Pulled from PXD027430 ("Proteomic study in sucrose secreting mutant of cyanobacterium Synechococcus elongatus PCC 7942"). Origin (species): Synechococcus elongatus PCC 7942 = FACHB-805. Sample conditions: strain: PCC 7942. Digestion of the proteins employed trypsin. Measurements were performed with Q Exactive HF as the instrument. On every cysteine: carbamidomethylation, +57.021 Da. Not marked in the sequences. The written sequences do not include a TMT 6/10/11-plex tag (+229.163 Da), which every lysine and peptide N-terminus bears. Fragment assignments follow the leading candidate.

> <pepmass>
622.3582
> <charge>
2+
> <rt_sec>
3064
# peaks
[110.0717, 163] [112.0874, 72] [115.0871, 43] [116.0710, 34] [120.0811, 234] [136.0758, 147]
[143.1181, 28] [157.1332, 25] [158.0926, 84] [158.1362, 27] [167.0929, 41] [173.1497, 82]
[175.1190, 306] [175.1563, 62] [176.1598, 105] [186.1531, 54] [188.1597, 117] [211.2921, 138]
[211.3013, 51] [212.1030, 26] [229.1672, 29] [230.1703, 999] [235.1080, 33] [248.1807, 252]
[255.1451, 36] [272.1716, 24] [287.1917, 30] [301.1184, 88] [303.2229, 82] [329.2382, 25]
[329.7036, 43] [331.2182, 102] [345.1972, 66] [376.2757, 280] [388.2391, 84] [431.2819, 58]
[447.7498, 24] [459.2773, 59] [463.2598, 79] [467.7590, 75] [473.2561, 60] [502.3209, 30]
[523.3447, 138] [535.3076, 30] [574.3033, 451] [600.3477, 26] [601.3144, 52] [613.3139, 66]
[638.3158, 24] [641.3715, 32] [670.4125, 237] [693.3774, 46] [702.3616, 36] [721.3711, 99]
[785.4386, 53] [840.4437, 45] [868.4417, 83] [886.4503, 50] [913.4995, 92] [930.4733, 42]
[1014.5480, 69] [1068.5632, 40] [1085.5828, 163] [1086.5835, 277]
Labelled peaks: 376.2757 = y1; 523.3447 = y2; 670.4125 = y3; 785.4386 = y4; 913.4995 = y6; 331.2182 = b1; 388.2391 = b2; 459.2773 = b3; 574.3033 = b4; 721.3711 = b5; 868.4417 = b6; 303.2229 = a1; 431.2819 = a3; 693.3774 = a5; 840.4437 = a6; 120.0811 = imm(F); 230.1703 = intact tag
Peptide: TGADFFK
Match probability: 0.99
Alternative assignments: -
Modifications: only the fixed ones | Calculated monoisotopic mass: 1242.7014 Da | Precursor error: +0.3 ppm | Matched intensity: 48% | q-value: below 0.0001 | Species: Synechococcus elongatus | Order taken from the database: none